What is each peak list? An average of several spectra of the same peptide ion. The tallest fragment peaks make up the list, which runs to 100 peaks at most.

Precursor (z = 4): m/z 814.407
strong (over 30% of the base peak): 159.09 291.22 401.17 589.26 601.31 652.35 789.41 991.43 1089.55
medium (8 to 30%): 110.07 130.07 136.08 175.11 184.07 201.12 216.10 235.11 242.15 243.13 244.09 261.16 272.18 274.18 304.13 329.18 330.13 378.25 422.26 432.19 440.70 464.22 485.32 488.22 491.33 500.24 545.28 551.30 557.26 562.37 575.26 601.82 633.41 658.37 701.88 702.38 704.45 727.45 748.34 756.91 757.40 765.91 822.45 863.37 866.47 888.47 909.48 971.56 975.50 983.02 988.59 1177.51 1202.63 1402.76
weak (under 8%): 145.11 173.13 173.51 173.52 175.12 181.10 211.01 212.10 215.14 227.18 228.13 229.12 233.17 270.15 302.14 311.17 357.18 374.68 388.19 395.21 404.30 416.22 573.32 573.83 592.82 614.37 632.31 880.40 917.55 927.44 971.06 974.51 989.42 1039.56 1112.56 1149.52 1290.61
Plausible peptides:
1. (+144.10)-NDNIM(+15.99)DQWIFSSLQSLINSVHTEMK(+144.10) - 99%
PTMs: an iTRAQ 4-plex tag on the N-terminus, oxidation on M5 and an iTRAQ 4-plex tag on K25
Share of listed intensity explained: 62%
Cleavages seen: 21 of 24
Fragment annotation: H immonium 110.07, intact tag 145.11, W immonium 159.09, internal SL-CO 173.13, internal SL 201.12, internal QS 216.10, internal LI 227.18, internal NI 228.13, internal IF-CO 233.17, internal FS 235.11, internal LQ 242.15, internal DQ 244.09, internal IF 261.16, y1+ 291.22, internal SLQ-H2O 311.17, internal SLQ 329.18, y5++ 395.21, internal SSLQ 416.22, y2+ 422.26, b3+ 488.22, y8++ 545.28, y3+ 551.30, a4+ 573.32, y9-H2O++ 592.82, b4+ 601.31, y9++ 601.82, y4+ 652.35, y10++ 658.37, y11++ 701.88, y11++ isotope 702.38, b5+ 748.34, y12-H2O++ 756.91, y12-NH3++ 757.40, y12++ 765.91, y5+ 789.41, y13++ 822.45, b6+ 863.37, y6+ 888.47, y15++ 909.48, b7-CH4SO+ 927.44, y16-NH3++ 974.51, y7+ 975.50, y16++ 983.02, b7+ 991.43, y17++ 1039.56, y8+ 1089.55, a8+ 1149.52, b8+ 1177.51, y9+ 1202.63, b9+ 1290.61, y11+ 1402.76

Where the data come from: Sample from Plasmodium falciparum. Note that fragmentation was by HCD.